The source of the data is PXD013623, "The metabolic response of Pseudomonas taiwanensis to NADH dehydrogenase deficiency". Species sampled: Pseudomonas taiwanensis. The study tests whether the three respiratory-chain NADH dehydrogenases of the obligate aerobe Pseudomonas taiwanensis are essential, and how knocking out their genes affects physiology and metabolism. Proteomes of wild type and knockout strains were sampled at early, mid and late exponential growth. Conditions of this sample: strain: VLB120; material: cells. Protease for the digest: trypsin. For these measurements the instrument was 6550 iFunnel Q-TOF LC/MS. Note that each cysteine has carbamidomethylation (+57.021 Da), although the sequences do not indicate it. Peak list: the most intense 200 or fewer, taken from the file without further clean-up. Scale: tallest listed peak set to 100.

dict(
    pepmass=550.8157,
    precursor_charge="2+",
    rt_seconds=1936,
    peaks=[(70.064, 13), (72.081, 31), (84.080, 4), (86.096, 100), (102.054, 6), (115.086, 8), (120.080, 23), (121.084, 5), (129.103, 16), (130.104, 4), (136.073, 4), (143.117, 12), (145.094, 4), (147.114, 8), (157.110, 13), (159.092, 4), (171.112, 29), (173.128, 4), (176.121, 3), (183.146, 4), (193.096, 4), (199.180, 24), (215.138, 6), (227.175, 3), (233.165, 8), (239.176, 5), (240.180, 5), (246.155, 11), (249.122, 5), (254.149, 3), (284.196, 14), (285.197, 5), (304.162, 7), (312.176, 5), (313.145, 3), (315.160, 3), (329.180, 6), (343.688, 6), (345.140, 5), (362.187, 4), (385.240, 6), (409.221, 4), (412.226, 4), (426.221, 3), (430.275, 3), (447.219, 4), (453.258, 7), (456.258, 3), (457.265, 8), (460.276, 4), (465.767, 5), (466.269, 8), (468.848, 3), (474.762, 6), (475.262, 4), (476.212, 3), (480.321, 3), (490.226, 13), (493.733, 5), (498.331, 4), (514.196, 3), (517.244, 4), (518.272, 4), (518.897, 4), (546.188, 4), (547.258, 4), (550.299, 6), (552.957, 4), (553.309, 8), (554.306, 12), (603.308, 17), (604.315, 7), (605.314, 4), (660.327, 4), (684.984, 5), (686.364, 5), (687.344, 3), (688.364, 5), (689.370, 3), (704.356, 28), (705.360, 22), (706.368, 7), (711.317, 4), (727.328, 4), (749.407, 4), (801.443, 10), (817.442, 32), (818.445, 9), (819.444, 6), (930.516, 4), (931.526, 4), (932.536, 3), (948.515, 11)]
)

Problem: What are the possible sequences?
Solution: VAIITLEDAR
How sure: 0.99

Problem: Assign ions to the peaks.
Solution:
  72.081 immonium V
  86.096 immonium L/I
  102.054 immonium E
  143.117 a2
  171.112 b2
  199.180 II-CO internal
  215.138 IT internal
  227.175 II internal
  246.155 y2
  284.196 b3
  285.197 b3 M+1
  409.221 y7^2+
  457.265 ITLE internal
  465.767 y8^2+
  480.321 b5-H2O
  490.226 y4
  498.331 b5
  603.308 y5
  604.315 y5 M+1
  605.314 y5 M+2
  704.356 y6
  705.360 y6 M+1
  706.368 y6 M+2
  817.442 y7
  818.445 y7 M+1
  819.444 y7 M+2
  930.516 y8
  931.526 y8 M+1
  932.536 y8 M+2

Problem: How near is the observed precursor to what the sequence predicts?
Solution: Taking 550.8191 as the calculated m/z, the error equals -6.2 ppm.